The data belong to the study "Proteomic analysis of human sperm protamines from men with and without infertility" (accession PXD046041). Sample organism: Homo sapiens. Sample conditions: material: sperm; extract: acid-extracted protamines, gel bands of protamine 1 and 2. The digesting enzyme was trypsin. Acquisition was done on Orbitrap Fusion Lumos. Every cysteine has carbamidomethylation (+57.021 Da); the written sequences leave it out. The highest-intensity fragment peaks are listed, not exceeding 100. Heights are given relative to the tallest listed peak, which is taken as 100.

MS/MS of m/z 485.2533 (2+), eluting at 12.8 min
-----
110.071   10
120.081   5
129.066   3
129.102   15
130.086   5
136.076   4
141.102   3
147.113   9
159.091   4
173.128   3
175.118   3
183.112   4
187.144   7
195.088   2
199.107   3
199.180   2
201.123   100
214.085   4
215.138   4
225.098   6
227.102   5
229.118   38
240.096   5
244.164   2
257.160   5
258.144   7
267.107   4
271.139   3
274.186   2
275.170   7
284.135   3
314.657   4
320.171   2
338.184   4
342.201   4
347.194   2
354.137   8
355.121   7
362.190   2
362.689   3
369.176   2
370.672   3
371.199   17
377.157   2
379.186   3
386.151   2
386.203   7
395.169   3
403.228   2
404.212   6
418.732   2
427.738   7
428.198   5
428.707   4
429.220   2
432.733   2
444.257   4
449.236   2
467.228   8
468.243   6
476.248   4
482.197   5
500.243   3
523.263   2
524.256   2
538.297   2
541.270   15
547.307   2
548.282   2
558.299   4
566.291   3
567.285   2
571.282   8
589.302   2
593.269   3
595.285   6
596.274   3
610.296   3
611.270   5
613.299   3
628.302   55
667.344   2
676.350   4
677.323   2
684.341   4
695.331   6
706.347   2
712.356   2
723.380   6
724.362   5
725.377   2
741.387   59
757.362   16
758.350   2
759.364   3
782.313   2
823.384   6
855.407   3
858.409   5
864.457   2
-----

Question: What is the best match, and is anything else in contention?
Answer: DLLSHEQK - 99%

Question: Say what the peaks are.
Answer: 201.123 (a2+) | 741.387 (y6+) | 628.302 (y5+) | 229.118 (b2+) | 371.199 (y6++) | 129.102 (y1-H2O+) | 541.270 (y4+) | 110.071 (immonium H) | 147.113 (y1+) | 354.137 (SHE internal) | 258.144 (y2-NH3+) | 386.203 (y3-H2O+) | 427.738 (y7++) | 275.170 (y2+) | 695.331 (b6+) | 823.384 (b7+) | 404.212 (y3+) | 723.380 (y6-H2O+) | 225.098 (SH internal) | 257.160 (y2-H2O+) | 611.270 (y5-NH3+) | 130.086 (y1-NH3+) | 724.362 (y6-NH3+) | 482.197 (SHEQ internal) | 476.248 (p-H2O++) | 338.184 (LSH internal) | 267.107 (HE internal) | 314.657 (y5++) | 342.201 (b3+) | 610.296 (y5-H2O+) | 271.139 (y4++) | 566.291 (b5+) | 395.169 (HEQ internal) | 523.263 (y4-H2O+) | 320.171 (LSH-H2O internal) | 538.297 (a5+) | 548.282 (b5-H2O+) | 667.344 (a6+) | 418.732 (y7-H2O++) | 677.323 (b6-H2O+) | 362.190 (y6-H2O++) | 377.157 (HEQ-H2O internal)

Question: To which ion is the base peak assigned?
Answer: It is a2+ at m/z 201.123: the first 2 residues (DL), charge 1+, minus CO.

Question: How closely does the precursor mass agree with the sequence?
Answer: Taking 485.2536 as the calculated m/z, the error equals -0.7 ppm.

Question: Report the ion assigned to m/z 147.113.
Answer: m/z 147.113 is y1+: the last residue (K), charge 1+.

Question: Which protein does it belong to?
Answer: Semenogelin-2 (SEMG2, Q02383), residues 536 to 543; the same sequence is also encoded elsewhere (other genes: 1).